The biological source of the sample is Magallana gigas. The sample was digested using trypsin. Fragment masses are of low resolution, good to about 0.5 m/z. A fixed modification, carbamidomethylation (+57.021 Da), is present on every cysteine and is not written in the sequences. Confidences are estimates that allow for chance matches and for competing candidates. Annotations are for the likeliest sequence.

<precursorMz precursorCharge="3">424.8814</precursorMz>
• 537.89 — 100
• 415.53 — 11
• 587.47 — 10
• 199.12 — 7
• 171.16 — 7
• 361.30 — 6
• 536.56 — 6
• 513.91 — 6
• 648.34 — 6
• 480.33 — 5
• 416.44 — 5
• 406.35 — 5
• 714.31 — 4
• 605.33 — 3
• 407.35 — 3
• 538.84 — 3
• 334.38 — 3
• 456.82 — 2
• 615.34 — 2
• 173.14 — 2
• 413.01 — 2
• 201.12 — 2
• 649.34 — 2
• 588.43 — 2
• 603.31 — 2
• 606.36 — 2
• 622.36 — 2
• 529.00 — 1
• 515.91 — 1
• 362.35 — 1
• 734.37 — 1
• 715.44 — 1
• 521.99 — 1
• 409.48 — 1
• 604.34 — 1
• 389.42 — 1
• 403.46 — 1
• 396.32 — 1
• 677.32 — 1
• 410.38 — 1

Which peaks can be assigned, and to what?
361.30 (y2), 480.33 (y8²⁺), 537.89 (y9²⁺), 587.47 (y10²⁺), 199.12 (b2), 456.82 (b9²⁺), 171.16 (a2), 362.35 (y2+i)

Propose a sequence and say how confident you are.
VVDGPSNKDWR
Certainty: 99%